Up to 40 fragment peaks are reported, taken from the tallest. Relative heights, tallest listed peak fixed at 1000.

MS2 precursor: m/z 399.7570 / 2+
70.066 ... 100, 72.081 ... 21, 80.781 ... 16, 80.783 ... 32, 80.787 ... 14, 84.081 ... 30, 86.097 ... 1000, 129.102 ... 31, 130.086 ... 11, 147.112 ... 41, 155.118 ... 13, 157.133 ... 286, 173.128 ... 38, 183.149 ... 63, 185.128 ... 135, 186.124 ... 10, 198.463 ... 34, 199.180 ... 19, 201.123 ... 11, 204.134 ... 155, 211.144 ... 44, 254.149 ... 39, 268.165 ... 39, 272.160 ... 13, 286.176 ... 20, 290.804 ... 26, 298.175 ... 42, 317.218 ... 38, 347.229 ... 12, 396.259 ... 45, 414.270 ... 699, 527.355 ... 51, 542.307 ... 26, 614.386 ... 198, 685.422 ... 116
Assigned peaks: y1 +K (147.112), y2 +G (204.134), y3 +L (317.218), y4 +P (414.270), y5 +L (527.355), y6 +S (614.386), y7 +A (685.422), b2 +LA (185.128), b3 +S (272.160), y1-H2O (129.102), y1-NH3 (130.086), y2-H2O (186.124), y4-H2O (396.259), b3-H2O (254.149), a2 (157.133), int SL-CO (173.128), int LP-CO (183.149), int SL (201.123), int LP (211.144), int PLG (268.165), int SLP (298.175), imm(P) (70.066), imm(K-NH3) (84.081), imm(L/I) (86.097)
Plausible peptides:
* LASLPLGK: firm
Chemical formula: C37H67N9O10
Matched intensity: 93%
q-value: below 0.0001
Protein match: Elongation factor 1-gamma, putative (G4LXB1)
Neutral mass: 797.499 Da

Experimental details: The sample was sourced from Schistosoma mansoni. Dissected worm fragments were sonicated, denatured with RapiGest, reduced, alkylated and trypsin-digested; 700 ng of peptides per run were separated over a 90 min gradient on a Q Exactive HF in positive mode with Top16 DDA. Conditions of this sample: material: esophageal fragment of adult worm; time: adult, 45 days after mouse infection. Protease for the digest: trypsin. Source instrument: Q Exactive HF.